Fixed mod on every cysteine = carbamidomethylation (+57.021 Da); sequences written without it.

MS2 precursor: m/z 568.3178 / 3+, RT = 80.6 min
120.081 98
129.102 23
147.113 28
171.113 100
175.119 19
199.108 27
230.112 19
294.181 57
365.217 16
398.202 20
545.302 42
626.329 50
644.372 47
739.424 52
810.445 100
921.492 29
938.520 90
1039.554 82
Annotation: 147.113: y1; 171.113: b2; 810.445: b8; 938.520: b10; 129.102: y1-H2O; 921.492: b10-NH3
Best candidate: AVSDRLAPGAPRGNPPK
Assignment confidence: 60%
Runners-up: n/a

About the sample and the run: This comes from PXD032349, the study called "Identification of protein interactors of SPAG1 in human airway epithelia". The sample was obtained from Homo sapiens. Digested with trypsin. Acquisition details: instrument Q Exactive HF, fragmentation HCD.